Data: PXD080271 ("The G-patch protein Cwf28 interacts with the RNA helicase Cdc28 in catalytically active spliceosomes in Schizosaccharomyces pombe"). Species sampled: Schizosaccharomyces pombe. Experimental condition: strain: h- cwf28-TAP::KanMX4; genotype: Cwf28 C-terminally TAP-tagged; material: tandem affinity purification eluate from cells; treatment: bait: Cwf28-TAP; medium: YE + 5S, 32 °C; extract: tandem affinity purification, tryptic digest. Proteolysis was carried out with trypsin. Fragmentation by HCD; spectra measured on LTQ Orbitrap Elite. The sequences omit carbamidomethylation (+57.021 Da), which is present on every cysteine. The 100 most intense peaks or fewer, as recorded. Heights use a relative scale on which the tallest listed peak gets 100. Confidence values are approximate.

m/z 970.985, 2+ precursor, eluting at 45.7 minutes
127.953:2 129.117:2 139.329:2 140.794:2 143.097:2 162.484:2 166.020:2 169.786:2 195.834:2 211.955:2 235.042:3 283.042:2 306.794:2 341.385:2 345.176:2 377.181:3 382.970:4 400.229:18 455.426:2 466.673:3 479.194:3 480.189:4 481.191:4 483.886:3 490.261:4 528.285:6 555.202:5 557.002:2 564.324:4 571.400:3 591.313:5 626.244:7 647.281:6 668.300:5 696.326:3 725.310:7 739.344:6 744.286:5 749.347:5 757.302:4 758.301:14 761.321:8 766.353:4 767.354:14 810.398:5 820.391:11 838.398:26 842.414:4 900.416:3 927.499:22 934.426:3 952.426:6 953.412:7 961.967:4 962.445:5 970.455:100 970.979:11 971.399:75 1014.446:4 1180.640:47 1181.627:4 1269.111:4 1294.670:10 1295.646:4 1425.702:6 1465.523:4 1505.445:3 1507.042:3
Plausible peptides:
* SAVSGNMNPGVGTLQQPQR 90%
Modified residues: none; Elemental formula: C79H133N27O28S; Calculated monoisotopic mass: 1939.9534 Da; Bonds covered: 8 of 18; Taxon: Schizosaccharomyces pombe; Precursor neutral mass: 1939.955 Da
Fragment annotation:
400.229 y3
528.285 y4
927.499 y8
1180.640 y11
1294.670 y12
1425.702 y13
842.414 y16^2
345.176 b4
647.281 b7
761.321 b8
744.286 b8-NH3
961.967 prec-H2O^2
970.979 prec^2